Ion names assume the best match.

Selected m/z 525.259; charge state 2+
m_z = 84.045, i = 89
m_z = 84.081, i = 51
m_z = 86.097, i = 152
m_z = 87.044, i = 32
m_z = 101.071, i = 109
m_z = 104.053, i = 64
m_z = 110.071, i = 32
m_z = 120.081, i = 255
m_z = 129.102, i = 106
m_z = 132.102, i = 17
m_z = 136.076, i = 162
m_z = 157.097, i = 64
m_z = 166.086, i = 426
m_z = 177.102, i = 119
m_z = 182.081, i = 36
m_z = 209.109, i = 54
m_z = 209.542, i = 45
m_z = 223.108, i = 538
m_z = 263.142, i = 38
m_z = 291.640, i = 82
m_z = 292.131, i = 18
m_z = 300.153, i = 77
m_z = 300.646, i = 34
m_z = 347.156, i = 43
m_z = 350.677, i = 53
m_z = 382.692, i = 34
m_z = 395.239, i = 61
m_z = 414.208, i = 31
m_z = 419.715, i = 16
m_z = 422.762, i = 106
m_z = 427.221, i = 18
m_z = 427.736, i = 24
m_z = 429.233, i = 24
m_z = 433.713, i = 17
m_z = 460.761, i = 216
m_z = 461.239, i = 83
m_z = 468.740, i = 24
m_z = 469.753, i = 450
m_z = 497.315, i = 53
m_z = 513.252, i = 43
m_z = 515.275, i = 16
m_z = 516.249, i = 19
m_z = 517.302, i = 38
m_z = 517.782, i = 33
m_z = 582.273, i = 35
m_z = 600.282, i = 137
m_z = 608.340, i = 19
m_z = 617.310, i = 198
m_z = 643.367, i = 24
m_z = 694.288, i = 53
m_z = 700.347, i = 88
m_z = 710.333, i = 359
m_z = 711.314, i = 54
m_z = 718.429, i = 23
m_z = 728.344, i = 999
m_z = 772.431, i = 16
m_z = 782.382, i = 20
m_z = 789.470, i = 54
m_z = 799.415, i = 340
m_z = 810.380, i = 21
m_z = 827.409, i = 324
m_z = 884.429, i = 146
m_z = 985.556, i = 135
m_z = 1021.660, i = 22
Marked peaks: 166.086 y1; 223.108 y2; 513.252 b4; 600.282 b5; 300.646 b5^2+; 728.344 b6; 827.409 b7; 414.208 b7^2+; 884.429 b8; 582.273 b5-18; 291.640 b5-18^2+; 292.131 b5-17^2+; 710.333 b6-18; 711.314 b6-17; 810.380 b7-17; 433.713 b8-18^2+; 101.071 a1; 700.347 a6; 799.415 a7; 516.249 precursor-18^2+; 129.102 internal-VG-28; 157.097 internal-VG; 84.045 imm. Q-17; 120.081 imm. F
Assignment: QRNNSQVGF
Match probability: 99%
Modified residues: none
Monoisotopic mass: 1048.5050 Da
Explained intensity: 61%
Bonds covered: 5 of 8
Protein: Selenocysteine insertion sequence-binding protein 2-like (SECISBP2L, Q93073)
Residues: 340-348
Protein's organism: Homo sapiens
Neutral mass: 1048.503 Da

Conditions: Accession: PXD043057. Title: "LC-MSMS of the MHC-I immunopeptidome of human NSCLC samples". The sample comes from Homo sapiens. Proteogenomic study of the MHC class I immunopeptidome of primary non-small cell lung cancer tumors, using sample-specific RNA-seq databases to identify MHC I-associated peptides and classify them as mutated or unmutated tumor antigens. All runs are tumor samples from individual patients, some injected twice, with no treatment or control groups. Recorded for this sample: material: lung tumor tissue; clinical group: non-small cell lung carcinoma; extract: MHC class I immunoprecipitation (W6/32), eluted peptides. The spectra come from peptides that were not subjected to protease digestion. Instrument = orbitrap.